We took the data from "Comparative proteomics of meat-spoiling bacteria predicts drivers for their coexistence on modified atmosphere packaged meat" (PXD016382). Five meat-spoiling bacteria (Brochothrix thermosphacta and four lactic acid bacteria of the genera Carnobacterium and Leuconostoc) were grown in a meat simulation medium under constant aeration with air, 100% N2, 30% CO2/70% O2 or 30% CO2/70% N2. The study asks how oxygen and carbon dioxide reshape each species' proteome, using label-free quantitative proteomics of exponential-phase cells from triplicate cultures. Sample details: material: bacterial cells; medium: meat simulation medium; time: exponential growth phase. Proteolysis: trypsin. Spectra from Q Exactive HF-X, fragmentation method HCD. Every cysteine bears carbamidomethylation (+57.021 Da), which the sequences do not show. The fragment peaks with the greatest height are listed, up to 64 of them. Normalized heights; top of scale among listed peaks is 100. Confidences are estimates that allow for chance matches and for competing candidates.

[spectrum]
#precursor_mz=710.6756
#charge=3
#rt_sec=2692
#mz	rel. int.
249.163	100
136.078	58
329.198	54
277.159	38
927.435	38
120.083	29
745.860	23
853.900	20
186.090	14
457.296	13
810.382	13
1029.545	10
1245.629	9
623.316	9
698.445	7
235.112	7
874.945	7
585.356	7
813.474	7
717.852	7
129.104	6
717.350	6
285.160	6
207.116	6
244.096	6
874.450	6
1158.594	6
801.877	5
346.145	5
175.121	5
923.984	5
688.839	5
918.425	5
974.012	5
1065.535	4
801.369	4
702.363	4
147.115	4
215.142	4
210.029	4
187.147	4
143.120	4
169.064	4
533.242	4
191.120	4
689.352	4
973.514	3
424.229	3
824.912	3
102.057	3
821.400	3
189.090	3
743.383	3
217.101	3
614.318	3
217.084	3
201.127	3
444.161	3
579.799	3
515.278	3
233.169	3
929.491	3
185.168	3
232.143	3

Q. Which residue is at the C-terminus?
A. The residue is arginine (R).

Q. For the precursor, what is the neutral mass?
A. 2129.005 Da, obtained as 3 × (m/z − 1.00728).

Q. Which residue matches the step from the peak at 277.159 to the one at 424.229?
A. That is a gap of 147.070, so it matches phenylalanine (F) (residue mass 147.068).

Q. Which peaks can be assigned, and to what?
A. {"175.12": "y1+ +R", "232.14": "y2+ +G", "329.20": "y3+ +P", "457.30": "y4+ +K", "585.36": "y5+ +Q", "698.45": "y6+ +L", "813.47": "y7+ +D", "1029.55": "y9+ +TD", "515.28": "y9++", "1158.59": "y10+ +E", "579.80": "y10++", "1245.63": "y11+ +S", "623.32": "y11++", "688.84": "y12++ +M", "717.35": "y13++ +G", "745.86": "y14++ +G", "810.38": "y15++ +E", "853.90": "y16++ +S", "927.44": "y17++ +F", "277.16": "b2+ +YI", "424.23": "b3+ +F", "918.43": "y17-H2O++", "249.16": "a2+", "189.09": "int. SE-CO", "207.12": "int. FS-CO", "217.08": "int. SE", "217.10": "int. FS-H2O", "235.11": "int. FS", "244.10": "int. EGG", "102.06": "Imm-E", "120.08": "Imm-F", "136.08": "Imm-Y", "717.85": "y13++ isotope"}

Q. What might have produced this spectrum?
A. YIFSEGGMSETDDLQKPGR, almost certain, 99%

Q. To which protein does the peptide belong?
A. Cytosine-specific methyltransferase (sau3AIM, A0A2X0R2F6, Brochothrix thermosphacta), residues 312 to 330; it is shared, with other genes numbering 1.

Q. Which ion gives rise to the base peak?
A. The m/z 249.163 peak is a2+, meaning the first 2 residues (YI), charge 1+, minus CO.

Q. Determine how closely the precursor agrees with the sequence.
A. The error is +14.7 ppm, given a calculated m/z of 710.6651.